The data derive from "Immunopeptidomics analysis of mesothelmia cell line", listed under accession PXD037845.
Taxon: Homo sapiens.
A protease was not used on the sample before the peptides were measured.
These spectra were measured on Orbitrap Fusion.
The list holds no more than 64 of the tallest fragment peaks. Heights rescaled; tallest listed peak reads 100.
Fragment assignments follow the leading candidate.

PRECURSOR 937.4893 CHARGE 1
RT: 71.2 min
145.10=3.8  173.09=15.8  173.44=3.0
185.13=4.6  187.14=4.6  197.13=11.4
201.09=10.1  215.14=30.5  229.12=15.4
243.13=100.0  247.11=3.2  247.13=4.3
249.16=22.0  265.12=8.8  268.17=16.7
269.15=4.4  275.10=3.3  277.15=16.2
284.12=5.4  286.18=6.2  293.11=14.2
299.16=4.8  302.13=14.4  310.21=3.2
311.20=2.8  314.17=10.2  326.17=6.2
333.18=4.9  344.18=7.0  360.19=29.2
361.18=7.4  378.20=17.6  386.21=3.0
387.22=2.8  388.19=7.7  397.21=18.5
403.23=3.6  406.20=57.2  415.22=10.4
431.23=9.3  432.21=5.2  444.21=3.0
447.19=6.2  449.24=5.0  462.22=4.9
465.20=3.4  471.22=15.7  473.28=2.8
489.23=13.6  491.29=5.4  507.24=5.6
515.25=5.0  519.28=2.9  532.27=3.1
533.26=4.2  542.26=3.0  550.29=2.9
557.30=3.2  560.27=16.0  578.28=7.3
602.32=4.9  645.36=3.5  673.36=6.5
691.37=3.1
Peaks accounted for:
243.13  b2
406.20  b3
215.14  a2
378.20  a3
268.17  internal LTA-18
229.12  y2-18
302.13  internal TAE
415.22  internal LTAE
673.36  b6-18
286.18  internal LTA
507.24  internal EYLT
491.29  a4
284.12  internal TAE-18
449.24  internal YLTA
602.32  b5-18
247.13  y2
691.37  b6
519.28  b4
Putative peptide: LEYLTAEV (confidence 0.90)
Molecular formula: C43H68N8O15
Precursor error: +1.7 ppm
Intensity explained: 47%
Backbone bonds with an ion: 4 of 7
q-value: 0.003
Residues the ladder does not order: L1-E2, T5-A6, E7-V8